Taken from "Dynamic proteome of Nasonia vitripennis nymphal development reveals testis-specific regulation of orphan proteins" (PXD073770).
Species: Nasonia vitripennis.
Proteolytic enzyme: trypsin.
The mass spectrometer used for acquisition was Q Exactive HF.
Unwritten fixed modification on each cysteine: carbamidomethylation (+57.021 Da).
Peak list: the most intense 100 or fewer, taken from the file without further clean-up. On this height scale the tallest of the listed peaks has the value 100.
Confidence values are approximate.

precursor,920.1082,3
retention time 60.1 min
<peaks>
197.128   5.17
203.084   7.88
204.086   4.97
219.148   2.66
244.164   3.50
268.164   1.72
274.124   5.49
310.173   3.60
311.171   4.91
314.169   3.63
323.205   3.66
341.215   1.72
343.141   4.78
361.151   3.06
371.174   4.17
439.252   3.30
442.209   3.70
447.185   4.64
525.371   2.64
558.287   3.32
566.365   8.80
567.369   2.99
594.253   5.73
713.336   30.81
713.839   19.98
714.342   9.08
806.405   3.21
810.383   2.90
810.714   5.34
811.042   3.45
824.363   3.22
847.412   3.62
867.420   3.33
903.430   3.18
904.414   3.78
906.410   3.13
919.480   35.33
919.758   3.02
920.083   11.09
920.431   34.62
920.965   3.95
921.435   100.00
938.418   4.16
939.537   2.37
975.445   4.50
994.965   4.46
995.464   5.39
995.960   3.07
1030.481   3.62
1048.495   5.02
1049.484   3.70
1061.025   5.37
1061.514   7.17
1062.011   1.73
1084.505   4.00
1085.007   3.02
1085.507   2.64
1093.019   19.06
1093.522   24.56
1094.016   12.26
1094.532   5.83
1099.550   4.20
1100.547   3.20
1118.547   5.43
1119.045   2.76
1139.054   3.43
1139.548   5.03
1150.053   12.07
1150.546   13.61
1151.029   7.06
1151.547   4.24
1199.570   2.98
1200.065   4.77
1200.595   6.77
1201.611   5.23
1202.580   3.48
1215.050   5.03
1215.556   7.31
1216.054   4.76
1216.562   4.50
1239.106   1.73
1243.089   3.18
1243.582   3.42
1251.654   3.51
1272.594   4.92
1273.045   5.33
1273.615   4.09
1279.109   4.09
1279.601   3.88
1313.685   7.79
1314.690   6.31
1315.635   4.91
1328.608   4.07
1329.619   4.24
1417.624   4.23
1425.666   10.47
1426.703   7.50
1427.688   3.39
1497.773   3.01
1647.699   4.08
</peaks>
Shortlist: {"MAASVNPVIEVTENSGEYTM(+15.99)KTQSR": "99%"}
Monoisotopic mass: 2757.2949 Da | Precursor mass error: +2.8 ppm | Explained intensity: 26% | Taxon: Nasonia vitripennis | Precursor neutral mass: 2757.303 Da
Marked peaks: y5 2+ 310.173, y7 +TM(+15.99) 867.420, y8 +Y 1030.481, y12 1417.624, y14 +TE 1647.699, y14 2+ 824.363, y16 2+ +EV 938.418, y17 2+ +I 994.965, y19 2+ +PV 1093.019, y20 2+ +N 1150.053, y21 2+ +V 1199.570, y22 2+ +S 1243.089, b2 +MA 203.084, b3 +A 274.124, b4 +S 361.151, y19-CH4SO 2+ 1061.025, y19-NH3 2+ 1084.505, b4-H2O 343.141, b5-H2O 442.209, int(VNP) 311.171, int(PVIE) 439.252, y17 2+ 13C 995.464, y17 2+ 13C2 995.960, y19-NH3 2+ 13C 1085.007, y19-NH3 2+ 13C2 1085.507, y19 2+ 13C 1093.522, y19 2+ 13C2 1094.016, y20 2+ 13C 1150.546, y21 2+ 13C 1200.065, y22 2+ 13C 1243.582